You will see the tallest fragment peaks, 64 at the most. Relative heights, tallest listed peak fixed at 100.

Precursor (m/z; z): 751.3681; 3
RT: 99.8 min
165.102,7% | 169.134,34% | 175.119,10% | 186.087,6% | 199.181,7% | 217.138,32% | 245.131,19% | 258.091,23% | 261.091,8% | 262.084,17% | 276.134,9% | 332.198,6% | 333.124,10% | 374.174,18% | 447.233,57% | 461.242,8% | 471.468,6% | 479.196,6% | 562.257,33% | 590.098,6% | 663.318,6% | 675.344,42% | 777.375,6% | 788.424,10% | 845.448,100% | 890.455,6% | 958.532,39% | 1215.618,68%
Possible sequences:
1. IMEFALAGGM[Oxidation]PC[Carbamidomethyl]IGILDSGGAR (50%)
2. IMEFAIAGGM[Oxidation]PC[Carbamidomethyl]IGILDSGGAR (50%)
Neutral mass: 2251.082 Da
Fragment ions under the best match: y(1) at 175.119, internal AGG at 186.087, a(2) at 217.138, b(2) at 245.131, internal PC[Carbamidomethyl] at 258.091, internal ME at 261.091, internal GGM[Oxidation] at 262.084, internal FAL at 332.198, internal AGGM[Oxidation] at 333.124, b(3) at 374.174, y(5) at 447.233, internal EFAL at 461.242, internal MEFA at 479.196, y(6) at 562.257, y(7) at 675.344, y(8) at 788.424, y(9) at 845.448, b(9) at 890.455, y(10) at 958.532, y(12) at 1215.618

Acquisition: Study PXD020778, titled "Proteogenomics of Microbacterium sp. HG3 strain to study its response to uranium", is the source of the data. The sample under study is from Microbacterium sp. Enzyme: trypsin. Instrument of acquisition: Q Exactive HF.